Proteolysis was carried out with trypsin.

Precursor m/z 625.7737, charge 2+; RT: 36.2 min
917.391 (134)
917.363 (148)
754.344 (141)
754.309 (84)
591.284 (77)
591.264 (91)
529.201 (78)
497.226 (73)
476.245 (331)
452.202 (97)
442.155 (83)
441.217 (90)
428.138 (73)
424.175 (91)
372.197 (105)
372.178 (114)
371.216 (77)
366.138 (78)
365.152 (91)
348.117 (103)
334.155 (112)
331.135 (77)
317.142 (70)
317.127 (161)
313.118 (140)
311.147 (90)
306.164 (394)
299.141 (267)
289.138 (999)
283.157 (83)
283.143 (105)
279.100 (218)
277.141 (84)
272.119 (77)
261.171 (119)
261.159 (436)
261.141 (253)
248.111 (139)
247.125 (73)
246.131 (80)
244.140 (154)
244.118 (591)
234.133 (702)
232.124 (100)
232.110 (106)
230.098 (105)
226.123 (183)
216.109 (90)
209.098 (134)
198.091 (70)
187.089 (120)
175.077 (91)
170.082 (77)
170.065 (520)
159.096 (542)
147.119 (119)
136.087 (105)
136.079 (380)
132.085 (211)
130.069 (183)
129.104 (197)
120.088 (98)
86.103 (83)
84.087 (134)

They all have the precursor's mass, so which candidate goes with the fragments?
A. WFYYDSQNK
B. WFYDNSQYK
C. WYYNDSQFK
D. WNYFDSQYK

Best fit: A
Compare the matched b and y ions: 7 for A, 4 for B, 0 for C and 0 for D.

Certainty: very strong
Fragment assignments:
159.096 a1
261.159 y2
306.164 a2
476.245 y4
129.104 y1-H2O
754.344 y6
917.391 y7
372.178 y3-NH3
334.155 b2
591.264 y5
442.155 internal YYD
529.201 internal YYDS
497.226 b3